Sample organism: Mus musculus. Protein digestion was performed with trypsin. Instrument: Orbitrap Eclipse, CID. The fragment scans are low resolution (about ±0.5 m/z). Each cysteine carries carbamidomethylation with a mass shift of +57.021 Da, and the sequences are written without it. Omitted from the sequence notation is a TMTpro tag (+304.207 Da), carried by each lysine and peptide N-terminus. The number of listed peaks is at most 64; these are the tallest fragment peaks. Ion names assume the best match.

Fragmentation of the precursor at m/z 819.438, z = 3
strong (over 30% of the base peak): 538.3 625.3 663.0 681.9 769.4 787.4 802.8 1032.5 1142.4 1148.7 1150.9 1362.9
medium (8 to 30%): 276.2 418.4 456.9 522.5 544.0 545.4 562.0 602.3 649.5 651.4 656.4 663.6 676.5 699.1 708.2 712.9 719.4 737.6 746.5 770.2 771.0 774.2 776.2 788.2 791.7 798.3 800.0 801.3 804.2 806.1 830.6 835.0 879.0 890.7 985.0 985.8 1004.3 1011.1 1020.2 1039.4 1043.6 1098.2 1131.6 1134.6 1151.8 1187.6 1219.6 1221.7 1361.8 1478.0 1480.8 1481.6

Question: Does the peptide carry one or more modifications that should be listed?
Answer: No modification to report.

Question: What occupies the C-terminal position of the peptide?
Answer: Arginine, symbol R.

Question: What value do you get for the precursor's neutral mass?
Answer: 2455.292 Da, where the mass equals 3 times (m/z − 1.00728).

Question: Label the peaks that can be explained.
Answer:
676.5 y6
804.2 y7 +Q
1032.5 y9 +LD
1131.6 y10 +V
1020.2 y17^2+
418.4 b1 +I
456.9 b5^2+
538.3 b6^2+ +Y
663.6 b8^2+ +IH
712.9 b9^2+ +V
769.4 b10^2+ +L
1098.2 b16^2+
545.4 y5-NH3
787.4 y7-NH3

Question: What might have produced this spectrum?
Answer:
1. IPPYHYIHVLDQNSNVSR (99%)

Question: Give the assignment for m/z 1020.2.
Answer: The peak at m/z 1020.2 is y17^2+: the last 17 residues (PPYHYIHVLDQNSNVSR), charge 2+.